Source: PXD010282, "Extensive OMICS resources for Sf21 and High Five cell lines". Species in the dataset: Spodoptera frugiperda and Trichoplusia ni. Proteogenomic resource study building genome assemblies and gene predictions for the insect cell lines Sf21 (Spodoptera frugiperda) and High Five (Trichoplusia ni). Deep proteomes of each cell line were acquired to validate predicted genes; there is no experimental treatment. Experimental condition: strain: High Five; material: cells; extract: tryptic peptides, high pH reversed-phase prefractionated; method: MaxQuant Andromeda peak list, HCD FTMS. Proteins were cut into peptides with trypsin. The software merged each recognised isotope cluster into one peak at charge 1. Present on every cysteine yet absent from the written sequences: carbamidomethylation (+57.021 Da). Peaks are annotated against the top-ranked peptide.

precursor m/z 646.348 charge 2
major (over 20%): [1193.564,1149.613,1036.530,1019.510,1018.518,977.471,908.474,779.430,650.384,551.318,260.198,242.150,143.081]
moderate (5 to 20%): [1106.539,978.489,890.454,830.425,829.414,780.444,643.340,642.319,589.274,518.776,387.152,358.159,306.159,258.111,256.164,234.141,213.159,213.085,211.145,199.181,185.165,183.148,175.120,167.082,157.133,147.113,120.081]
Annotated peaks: 143.081 b1 | 147.113 y1 | 242.150 internal LQ | 256.164 b2 | 258.111 internal QE | 260.198 y2 | 358.159 internal EEV | 387.152 internal QEE | 518.776 y8++ | 551.318 y4 | 642.319 b5 | 650.384 y5 | 779.430 y6 | 890.454 y7-H2O | 908.474 y7 | 1018.518 y8-H2O | 1019.510 y8-NH3 | 1036.530 y8 | 1149.613 y9
Proposed sequence: (+43.01)-VLQEEVYQIK
Est. probability: 0.85
Could also be: none close
Theoretical neutral mass: 1290.6820 Da
Share of listed intensity explained: 71%
Protein match: Cystinosin homolog isoform X1 (LOC113502256, A0A7E5WFR6)
Protein positions: 89-98